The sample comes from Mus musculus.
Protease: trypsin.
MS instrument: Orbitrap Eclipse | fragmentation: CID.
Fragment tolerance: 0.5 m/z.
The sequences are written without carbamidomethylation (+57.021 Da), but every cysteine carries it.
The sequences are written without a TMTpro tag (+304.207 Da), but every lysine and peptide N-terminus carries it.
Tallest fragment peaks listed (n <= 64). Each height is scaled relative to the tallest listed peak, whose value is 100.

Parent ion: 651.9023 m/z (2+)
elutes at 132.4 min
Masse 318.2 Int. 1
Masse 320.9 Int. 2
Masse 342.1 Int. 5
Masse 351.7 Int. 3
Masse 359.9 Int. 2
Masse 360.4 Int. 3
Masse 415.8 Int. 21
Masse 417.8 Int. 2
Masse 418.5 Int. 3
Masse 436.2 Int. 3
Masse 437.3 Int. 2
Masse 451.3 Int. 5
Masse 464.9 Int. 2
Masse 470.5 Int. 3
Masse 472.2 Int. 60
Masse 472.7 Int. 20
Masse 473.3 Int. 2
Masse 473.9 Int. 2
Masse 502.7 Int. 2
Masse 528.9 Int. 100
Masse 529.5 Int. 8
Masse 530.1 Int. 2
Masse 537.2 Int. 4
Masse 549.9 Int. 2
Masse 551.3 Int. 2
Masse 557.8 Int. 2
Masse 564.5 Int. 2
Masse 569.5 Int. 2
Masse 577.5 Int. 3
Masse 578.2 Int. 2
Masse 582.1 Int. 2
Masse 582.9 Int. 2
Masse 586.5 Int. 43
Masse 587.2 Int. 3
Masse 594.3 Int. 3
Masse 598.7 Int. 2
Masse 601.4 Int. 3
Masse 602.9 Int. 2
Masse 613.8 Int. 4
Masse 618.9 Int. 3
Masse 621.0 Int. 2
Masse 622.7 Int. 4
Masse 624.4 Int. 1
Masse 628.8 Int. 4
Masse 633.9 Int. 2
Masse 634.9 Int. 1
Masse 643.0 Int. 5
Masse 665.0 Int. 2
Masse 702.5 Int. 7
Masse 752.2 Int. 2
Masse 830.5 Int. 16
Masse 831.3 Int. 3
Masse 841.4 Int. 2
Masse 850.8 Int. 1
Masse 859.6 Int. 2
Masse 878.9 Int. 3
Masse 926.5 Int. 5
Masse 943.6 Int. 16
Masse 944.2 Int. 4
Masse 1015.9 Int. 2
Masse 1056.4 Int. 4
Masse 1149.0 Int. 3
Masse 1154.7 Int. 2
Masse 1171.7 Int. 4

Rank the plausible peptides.
LANVQLLDI
ID confidence: 99%
Competing matches: -

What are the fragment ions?
601.4 y5; 702.5 b4; 830.5 b5; 943.6 b6; 1171.7 b8; 586.5 b3-NH3; 926.5 b6-NH3; 643.0 precursor-H2O(2+)